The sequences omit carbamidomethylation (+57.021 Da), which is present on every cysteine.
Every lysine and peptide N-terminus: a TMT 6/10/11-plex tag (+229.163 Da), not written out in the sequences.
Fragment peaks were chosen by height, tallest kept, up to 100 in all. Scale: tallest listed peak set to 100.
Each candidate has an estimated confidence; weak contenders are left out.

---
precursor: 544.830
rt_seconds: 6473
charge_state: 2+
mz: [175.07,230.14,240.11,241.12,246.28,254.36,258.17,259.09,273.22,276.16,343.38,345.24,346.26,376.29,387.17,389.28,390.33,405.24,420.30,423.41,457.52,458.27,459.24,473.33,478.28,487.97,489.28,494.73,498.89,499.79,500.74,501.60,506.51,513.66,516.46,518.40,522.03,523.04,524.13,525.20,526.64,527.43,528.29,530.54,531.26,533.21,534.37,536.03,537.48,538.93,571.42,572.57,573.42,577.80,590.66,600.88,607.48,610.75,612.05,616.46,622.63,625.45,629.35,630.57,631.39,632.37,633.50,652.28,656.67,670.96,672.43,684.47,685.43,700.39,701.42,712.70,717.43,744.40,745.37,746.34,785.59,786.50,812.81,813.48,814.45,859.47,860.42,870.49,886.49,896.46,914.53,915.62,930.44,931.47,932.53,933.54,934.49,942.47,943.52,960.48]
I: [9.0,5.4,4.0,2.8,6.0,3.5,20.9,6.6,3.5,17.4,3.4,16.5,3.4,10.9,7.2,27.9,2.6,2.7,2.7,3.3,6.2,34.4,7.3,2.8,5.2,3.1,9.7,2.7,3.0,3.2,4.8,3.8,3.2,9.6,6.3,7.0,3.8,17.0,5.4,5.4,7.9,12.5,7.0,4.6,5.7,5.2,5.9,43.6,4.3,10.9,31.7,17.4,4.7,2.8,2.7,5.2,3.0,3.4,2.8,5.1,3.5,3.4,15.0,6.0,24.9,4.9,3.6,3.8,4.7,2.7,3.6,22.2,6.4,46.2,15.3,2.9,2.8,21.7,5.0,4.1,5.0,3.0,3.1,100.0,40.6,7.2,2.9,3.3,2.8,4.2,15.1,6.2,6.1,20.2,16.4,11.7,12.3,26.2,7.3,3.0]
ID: DLLELTR (firm, 99%)
PTMs: only the fixed ones
Monoisotopic mass: 1087.6440 Da
Share of listed intensity explained: 50%
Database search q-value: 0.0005
Taxon: Homo sapiens
Interpreted peaks: 175.07 is y1; 276.16 is y2; 389.28 is y3; 631.39 is y5; 744.40 is y6; 345.24 is b1; 458.27 is b2; 571.42 is b3; 700.39 is b4; 813.48 is b5; 914.53 is b6; 258.17 is y2-H2O; 536.03 is precursor-H2O++; 390.33 is y3 iso1; 459.24 is b2 iso1; 632.37 is y5 iso1; 701.42 is b4 iso1; 745.37 is y6 iso1; 814.45 is b5 iso1; 915.62 is b6 iso1

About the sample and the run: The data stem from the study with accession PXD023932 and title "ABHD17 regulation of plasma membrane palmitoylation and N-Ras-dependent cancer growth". The analysed material came from Homo sapiens. Sample conditions: strain: OCI-AML3; material: cells. The proteins had been digested by trypsin. Spectra were acquired by CID fragmentation. Fragment tolerance: 0.5 m/z.